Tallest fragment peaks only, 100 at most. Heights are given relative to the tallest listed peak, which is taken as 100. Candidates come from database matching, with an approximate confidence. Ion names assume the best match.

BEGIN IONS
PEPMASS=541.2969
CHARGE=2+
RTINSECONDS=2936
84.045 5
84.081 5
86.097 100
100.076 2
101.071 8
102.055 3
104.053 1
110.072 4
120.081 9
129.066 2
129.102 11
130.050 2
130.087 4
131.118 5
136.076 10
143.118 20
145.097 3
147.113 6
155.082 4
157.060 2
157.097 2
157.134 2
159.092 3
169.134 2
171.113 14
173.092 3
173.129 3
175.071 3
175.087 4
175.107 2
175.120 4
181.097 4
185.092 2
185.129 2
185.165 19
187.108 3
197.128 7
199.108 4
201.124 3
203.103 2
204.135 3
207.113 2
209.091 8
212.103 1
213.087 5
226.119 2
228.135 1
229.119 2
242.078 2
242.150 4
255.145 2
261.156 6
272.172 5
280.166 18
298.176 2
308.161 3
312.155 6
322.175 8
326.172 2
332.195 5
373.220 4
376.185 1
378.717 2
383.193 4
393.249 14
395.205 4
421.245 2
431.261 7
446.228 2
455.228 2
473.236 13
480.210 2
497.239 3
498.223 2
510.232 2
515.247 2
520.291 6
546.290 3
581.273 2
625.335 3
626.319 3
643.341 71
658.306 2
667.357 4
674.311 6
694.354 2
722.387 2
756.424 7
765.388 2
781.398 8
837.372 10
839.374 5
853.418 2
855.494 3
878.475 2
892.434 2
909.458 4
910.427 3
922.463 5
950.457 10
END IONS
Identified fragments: 147.11 [y1], 261.16 [y2], 332.20 [y3], 431.26 [y4], 546.29 [y5], 643.34 [y6], 322.18 [y6++], 756.42 [y7], 378.72 [y7++], 855.49 [y8], 326.17 [b3], 129.10 [y1-H2O], 130.09 [y1-NH3], 625.34 [y6-H2O], 626.32 [y6-NH3], 209.09 [b2-H2O], 308.16 [b3-H2O], 421.25 [b4-H2O], 102.06 [a1], 199.11 [a2], 298.18 [a3], 143.12 [int(VA-CO)], 169.13 [int(PV-CO)], 171.11 [int(VA)], 185.09 [int(PD-CO)], 197.13 [int(PV)], 213.09 [int(PD)], 312.16 [int(PDV)], 383.19 [int(PDVA)], 497.24 [int(PDVAN)], 84.05 [imm(E-H2O)], 84.08 [imm(K-NH3)], 86.10 [imm(L/I)]
Likeliest peptide: EPVIPDVANK
Conf.: firm, 99%
Other possibilities: none close
Chemical formula: C48H80N12O16 | Monoisotopic mass: 1080.5815 Da | Precursor error: -2.1 ppm | Matched intensity: 55% | Bonds covered: 8 of 9 | Order taken from the database: E1-P2

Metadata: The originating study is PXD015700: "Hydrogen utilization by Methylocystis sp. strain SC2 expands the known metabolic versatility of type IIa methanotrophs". Species of origin: Methylocystis hydrogenophila. The sample: strain: SC2; material: cells. The sample was digested using trypsin. Recorded on Q Exactive.